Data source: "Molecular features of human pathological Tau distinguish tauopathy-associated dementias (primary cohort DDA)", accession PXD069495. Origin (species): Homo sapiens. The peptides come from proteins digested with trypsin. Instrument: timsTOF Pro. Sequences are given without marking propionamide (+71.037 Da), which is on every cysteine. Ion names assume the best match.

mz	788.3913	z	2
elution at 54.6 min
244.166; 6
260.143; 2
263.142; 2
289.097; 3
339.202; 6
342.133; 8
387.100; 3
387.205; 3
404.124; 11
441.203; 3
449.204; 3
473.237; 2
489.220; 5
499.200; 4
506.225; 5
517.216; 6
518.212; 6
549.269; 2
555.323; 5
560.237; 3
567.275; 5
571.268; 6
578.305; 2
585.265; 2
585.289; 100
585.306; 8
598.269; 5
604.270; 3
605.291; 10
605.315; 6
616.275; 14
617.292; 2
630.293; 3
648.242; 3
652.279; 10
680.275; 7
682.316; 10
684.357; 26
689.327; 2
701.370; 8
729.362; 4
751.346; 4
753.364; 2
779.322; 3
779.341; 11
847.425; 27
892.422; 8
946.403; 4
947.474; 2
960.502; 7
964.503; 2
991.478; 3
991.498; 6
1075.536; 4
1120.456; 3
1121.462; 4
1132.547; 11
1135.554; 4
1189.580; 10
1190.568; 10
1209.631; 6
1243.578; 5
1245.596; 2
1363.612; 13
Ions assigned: y2 244.166, internal YV 263.142, internal CGG 289.097, internal PED 342.133, b3 387.205, internal CGGD 404.124, internal GDIY 449.204, y5-H2O 567.275, y5 585.289, b6-H2O 598.269, b6 616.275, y12^2 682.316, y6 684.357, a7 701.370, b7 729.362, y7 847.425, b8 892.422, y8 960.502, b9 991.498, y9 1075.536, y10 1132.547, y11 1189.580, y12 1363.612
Sequence: VLCGGDIYVPEDPK - very high, 99%
Modifications: only the fixed ones; Elemental formula: C70H110N16O23S; Monoisotopic mass: 1574.7650 Da; Protein match: 4-trimethylaminobutyraldehyde dehydrogenase (ALDH9A1, P49189); Position in protein: 353-366; Residues whose order the peaks leave open: V1-L2, P10-D12, P13-K14